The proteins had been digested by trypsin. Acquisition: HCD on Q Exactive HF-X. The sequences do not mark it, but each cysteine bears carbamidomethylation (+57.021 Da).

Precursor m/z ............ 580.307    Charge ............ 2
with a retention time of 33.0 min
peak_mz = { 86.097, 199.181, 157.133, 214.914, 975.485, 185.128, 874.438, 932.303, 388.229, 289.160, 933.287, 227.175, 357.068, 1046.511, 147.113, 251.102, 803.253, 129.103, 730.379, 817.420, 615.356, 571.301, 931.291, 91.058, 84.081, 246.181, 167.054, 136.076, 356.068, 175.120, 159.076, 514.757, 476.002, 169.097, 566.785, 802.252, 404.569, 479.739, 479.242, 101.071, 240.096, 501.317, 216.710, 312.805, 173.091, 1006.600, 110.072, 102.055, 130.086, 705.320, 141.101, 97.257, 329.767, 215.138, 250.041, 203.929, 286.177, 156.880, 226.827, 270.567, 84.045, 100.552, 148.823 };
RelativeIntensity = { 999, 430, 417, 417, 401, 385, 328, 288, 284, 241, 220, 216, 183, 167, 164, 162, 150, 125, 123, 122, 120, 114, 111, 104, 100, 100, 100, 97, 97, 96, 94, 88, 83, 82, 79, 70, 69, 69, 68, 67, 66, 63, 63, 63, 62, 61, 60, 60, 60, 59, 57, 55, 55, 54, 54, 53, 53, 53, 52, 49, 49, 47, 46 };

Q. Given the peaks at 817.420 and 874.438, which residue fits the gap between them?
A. The gap comes to 57.018. The residue that fits is glycine (G), residue mass 57.021.

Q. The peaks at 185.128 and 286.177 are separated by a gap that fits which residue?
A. The match is threonine (T): gap 101.049, residue mass 101.048.

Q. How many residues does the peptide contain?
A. Length: 12 residues.

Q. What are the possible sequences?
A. IATGSDNIVGGR (confidence 0.99)

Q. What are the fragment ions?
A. 175.120 is y1, 289.160 is y3, 388.229 is y4, 501.317 is y5, 615.356 is y6, 730.379 is y7, 817.420 is y8, 874.438 is y9, 975.485 is y10, 1046.511 is y11, 185.128 is b2, 286.177 is b3, 479.242 is y10-H2O²⁺, 479.739 is y10-NH3²⁺, 514.757 is y11-H2O²⁺, 157.133 is a2, 571.301 is parent-H2O²⁺, 159.076 is internal TG, 173.091 is internal AT, 86.097 is imm L/I

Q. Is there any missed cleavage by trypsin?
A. Missed sites: 0.

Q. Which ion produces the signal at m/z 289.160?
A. The identity of the m/z 289.160 peak is y3: the last 3 residues (GGR), charge 1+.

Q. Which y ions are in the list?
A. y1, y3, y4, y5, y6, y7, y8, y9, y10 and y11.